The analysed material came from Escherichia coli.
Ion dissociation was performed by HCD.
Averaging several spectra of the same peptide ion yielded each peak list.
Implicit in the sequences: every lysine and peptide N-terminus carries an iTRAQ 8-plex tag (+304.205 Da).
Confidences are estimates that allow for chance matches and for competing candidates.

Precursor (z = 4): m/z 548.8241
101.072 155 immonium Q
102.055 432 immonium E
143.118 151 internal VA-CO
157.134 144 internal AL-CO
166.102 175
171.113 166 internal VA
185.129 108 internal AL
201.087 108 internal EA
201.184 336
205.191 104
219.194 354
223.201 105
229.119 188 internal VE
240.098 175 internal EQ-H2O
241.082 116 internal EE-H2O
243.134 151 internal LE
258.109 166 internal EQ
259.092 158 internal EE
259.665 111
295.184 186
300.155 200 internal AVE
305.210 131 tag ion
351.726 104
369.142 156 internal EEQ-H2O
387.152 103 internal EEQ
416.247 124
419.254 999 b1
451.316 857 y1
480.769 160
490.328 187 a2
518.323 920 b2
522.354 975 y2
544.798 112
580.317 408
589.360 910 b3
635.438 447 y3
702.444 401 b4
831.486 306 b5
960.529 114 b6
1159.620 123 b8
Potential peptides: {"NVALEEQAVEAVLAK": "99%"}
PTMs: only the fixed ones | Chemical formula: C83[13C]14H166N24[15N]2O30 | Calculated monoisotopic mass: 2191.2674 Da | Bond coverage: 10 of 14 | Source protein: Trigger factor (tig, P0A850) | Protein's organism: Escherichia coli | Order not shown by the fragments: Q7-A8, V9-V12